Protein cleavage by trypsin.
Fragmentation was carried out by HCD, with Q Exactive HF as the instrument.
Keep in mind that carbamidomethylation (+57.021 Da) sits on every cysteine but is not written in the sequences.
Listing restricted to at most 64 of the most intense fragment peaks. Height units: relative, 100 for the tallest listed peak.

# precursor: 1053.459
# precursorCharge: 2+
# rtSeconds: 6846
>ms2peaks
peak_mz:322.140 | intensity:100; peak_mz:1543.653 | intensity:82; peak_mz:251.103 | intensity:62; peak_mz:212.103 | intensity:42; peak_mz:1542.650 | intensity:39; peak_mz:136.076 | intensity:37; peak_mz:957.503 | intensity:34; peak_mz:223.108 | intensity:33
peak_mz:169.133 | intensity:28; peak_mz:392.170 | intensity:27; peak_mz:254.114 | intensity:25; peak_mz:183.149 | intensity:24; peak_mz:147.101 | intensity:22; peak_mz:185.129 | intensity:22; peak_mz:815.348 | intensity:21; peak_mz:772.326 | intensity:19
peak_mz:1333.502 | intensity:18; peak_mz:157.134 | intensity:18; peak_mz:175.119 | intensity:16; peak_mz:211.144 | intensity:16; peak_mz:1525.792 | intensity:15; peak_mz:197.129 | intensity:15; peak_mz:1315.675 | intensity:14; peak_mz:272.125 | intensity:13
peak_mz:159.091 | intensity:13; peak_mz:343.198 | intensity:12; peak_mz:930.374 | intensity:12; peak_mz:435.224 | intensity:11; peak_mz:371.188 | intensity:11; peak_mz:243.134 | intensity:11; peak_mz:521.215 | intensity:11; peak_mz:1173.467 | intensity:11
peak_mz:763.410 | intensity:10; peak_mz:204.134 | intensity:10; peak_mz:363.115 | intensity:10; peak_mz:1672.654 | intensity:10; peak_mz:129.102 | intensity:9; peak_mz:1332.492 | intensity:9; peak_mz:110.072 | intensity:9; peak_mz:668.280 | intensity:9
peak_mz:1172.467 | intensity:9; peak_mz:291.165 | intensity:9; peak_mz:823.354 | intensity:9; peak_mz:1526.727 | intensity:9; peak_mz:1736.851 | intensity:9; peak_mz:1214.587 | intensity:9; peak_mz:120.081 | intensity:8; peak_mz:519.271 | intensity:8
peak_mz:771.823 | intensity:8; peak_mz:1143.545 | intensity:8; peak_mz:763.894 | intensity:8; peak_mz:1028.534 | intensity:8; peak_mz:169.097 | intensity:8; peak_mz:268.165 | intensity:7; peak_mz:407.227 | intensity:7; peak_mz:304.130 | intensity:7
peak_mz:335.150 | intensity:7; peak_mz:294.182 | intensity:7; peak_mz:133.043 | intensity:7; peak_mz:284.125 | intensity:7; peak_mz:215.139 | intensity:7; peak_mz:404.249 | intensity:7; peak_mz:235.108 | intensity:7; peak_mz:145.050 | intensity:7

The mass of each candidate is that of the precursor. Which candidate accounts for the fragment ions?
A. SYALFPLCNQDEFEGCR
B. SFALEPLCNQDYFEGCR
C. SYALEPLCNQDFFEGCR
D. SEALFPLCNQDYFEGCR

C - SYALEPLCNQDFFEGCR.

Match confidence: 99%
What each peak is:
ion	m/z
imm(F)	120.081
imm(C(cam))	133.043
imm(Y)	136.076
y1	175.119
a2	223.108
b2	251.103
b3-H2O	304.130
b3	322.140
y2	335.150
y3	392.170
a4	407.227
b4	435.224
y4	521.215
y5	668.280
y12^2+	771.823
y6	815.348
y7	930.374
y9	1172.467
y9 isotope	1173.467
y10	1332.492
y12	1542.650